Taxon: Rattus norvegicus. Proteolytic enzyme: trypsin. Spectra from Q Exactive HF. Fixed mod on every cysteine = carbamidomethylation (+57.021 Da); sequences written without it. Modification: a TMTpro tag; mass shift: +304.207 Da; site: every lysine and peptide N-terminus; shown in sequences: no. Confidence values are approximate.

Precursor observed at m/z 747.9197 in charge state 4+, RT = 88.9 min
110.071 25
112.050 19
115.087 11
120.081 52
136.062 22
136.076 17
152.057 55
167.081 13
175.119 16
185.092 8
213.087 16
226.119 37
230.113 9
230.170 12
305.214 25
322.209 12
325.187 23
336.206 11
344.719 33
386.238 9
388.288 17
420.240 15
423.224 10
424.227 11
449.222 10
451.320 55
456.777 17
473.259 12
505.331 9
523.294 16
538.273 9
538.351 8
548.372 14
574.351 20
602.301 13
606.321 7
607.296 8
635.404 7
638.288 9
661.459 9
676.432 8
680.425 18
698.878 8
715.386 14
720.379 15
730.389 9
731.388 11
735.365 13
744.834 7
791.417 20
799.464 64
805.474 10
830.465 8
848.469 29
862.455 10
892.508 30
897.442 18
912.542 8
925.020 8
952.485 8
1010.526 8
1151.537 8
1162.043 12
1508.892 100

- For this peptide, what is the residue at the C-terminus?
  The residue is lysine (K).

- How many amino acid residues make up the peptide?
  Residues: 19.

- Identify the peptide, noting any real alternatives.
  SLS[Phospho]PQLLQQTPSKPDGATK 99%

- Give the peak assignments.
  451.320 y1, 680.425 y4, 892.508 y6, 1508.892 y9, 805.474 y10(2+), 505.331 b2, 897.442 b5, 1010.526 b6, 925.020 y12-NH3(2+), 574.351 b3-H3PO4, 799.464 b5-H3PO4, 912.542 b6-H3PO4, 230.113 internal GAT, 305.214 whole tag